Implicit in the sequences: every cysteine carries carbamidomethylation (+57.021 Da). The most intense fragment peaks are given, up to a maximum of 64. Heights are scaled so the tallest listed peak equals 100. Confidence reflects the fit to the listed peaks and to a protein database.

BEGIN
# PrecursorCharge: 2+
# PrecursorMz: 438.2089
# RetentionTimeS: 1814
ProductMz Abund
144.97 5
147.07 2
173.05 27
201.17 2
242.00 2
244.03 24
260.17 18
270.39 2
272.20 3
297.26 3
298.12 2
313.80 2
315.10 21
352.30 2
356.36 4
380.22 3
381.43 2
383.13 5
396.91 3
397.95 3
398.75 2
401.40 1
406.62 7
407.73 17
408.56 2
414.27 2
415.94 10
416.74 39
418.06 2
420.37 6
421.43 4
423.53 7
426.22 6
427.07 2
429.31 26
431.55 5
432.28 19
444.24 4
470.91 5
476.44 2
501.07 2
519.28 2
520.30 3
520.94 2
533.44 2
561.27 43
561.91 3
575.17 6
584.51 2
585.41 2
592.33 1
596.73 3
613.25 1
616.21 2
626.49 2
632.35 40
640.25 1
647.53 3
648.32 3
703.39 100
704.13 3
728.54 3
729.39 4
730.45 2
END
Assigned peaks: y_7 = 703.39 | y_5 = 561.27 | y_6 = 632.35 | b_1 = 173.05 | p-H2O(2+) = 429.31 | b_2 = 244.03 | b_3 = 315.10 | y_4 = 432.28 | y_2 = 260.17 | b_4-H2O = 426.22 | b_4 = 444.24 | b_7 = 729.39 | b_6 = 616.21 | b_4-H2O+i = 427.07 | y_1 = 147.07 | b_7+i = 730.45
Putative peptide: [Carbamyl]-EAAEGDLK - 90%
Elemental formula: C35H58N10O16
Calculated monoisotopic mass: 874.4032 Da
Precursor mass error: +0.0 ppm
Intensity explained: 63%
Backbone bonds with an ion: 6 of 7
Taxon: Bacillus subtilis
Stretches of unproven order: G5-D6

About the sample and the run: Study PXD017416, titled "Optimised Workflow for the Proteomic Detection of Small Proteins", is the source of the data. Organism of origin: Bacillus subtilis subsp. subtilis str. 168. It compares small protein enrichment on small-pore solid phase material, alternative proteases to trypsin (Lys-C, Arg-C, chymotrypsin) and a proteogenomic search database, and applies the protocol to cells grown under 14 conditions. Proteins were digested with trypsin. Note that fragmentation was by CID. Fragments were measured at unit resolution, so match them within 0.5 m/z.